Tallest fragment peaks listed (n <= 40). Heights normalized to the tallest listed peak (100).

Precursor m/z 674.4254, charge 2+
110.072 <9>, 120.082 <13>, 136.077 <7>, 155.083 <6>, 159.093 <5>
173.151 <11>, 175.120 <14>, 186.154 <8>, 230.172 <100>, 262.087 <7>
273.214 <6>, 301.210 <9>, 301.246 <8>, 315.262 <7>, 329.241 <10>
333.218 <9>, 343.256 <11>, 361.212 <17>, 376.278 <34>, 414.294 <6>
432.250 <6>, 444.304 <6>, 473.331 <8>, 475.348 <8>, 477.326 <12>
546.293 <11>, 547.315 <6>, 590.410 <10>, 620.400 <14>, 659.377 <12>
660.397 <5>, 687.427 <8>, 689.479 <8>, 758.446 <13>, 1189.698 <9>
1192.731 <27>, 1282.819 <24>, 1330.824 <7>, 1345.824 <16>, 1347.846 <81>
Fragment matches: 376.278 y1 +K[TMT6plex] | 477.326 y2 +T | 590.410 y3 +I | 689.479 y4 +V | 361.212 b1 +[TMT6plex]-M | 432.250 b2 +A | 546.293 b3 +N | 659.377 b4 +L | 758.446 b5 +V | 333.218 a1 | 1347.846 parent | 230.172 cleaved tag
Proposed sequence: [TMT6plex]-MANLVITK[TMT6plex] (almost certain)
Mass error: +0.1 ppm; Backbone bonds with an ion: 7 of 7; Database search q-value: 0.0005; Organism: Cupriavidus necator; Residues whose order the peaks leave open: none

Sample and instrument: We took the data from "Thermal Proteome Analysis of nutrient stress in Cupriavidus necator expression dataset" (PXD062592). Sample from Cupriavidus necator H16. Sample conditions: strain: H16; material: cells. The protease here was trypsin. Spectra from Q Exactive. These are deconvoluted peaks, so an ion of higher charge, the precursor included, can appear at its 1+ m/z.